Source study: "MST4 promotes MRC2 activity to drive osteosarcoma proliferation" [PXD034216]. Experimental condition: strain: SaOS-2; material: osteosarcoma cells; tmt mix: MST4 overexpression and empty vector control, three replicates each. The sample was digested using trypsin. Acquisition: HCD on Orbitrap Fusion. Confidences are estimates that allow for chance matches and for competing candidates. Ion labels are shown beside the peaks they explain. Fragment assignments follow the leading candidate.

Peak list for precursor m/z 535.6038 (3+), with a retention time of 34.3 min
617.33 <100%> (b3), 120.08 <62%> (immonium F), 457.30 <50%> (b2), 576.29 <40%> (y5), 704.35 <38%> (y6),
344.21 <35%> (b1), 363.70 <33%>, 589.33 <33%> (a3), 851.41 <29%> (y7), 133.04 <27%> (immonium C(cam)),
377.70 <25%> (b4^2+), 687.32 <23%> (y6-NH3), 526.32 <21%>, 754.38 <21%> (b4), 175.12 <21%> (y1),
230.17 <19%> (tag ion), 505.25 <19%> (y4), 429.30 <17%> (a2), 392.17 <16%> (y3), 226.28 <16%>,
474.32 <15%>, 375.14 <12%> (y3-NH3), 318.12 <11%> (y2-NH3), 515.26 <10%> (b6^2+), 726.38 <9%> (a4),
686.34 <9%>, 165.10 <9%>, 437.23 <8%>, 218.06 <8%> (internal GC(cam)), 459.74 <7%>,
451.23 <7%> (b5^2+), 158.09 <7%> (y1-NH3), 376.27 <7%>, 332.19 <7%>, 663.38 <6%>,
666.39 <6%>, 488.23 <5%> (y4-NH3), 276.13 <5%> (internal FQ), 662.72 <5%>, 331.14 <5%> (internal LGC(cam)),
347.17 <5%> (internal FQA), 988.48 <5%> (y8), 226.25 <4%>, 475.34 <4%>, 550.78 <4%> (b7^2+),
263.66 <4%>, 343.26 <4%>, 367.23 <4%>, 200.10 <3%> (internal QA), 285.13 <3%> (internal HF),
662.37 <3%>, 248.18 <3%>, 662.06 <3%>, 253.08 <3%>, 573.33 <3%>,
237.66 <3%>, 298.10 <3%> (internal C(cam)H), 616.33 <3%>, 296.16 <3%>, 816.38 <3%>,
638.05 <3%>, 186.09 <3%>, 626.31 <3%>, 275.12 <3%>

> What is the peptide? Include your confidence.
(tmt)-NLC(cam)HFQALGC(cam)R
Reliability: 99%
Lower-ranked matches: none

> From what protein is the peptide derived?
Pyrroline-5-carboxylate reductase 3 (PYCR3, Q53H96), residues 47 to 57.

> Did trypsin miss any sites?
There are none.